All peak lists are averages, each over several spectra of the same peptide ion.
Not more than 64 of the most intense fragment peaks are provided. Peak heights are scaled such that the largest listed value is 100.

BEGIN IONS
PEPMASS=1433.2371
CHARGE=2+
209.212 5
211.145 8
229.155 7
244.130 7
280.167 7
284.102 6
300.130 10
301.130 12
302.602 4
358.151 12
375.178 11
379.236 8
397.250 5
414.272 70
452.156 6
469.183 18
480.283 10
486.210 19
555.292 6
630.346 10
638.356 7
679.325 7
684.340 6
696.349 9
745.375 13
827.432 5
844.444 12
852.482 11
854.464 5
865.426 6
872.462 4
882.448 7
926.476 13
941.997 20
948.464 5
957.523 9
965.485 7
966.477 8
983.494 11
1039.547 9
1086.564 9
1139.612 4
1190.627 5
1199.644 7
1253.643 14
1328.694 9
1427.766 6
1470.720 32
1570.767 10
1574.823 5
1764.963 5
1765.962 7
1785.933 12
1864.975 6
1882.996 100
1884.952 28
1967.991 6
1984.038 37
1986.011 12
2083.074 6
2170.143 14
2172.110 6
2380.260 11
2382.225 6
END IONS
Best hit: WNGQPISVTPPNFVELEIVDTDPGLK [high]
Mods: none
Calculated mass: 2864.4596 Da
Explained intensity: 68%
Assigned peaks: 211.145: internal-PI, 284.102: b(2)-17, 300.130: internal-NGQ, 301.130: b(2), 358.151: b(3), 397.250: y(4)-17, 414.272: y(4), 469.183: b(4)-17, 486.210: b(4), 555.292: internal-PPNFV, 630.346: y(6), 679.325: b(6)-17, 684.340: internal-PPNFVE, 696.349: b(6), 745.375: y(7), 844.444: y(8), 854.464: a(8), 865.426: b(8)-17, 882.448: b(8), 941.997: y(17)^2, 957.523: y(9), 965.485: b(9)-18, 966.477: b(9)-17, 983.494: b(9), 1086.564: y(10), 1190.627: y(22)^2, 1199.644: y(11), 1328.694: y(12), 1427.766: y(13), 1574.823: y(14), 1785.933: y(16), 1864.975: y(17)-18, 1882.996: y(17), 1984.038: y(18), 2083.074: y(19), 2170.143: y(20), 2380.260: y(22)

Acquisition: The sample originates from Escherichia coli. Method used for fragmentation: HCD.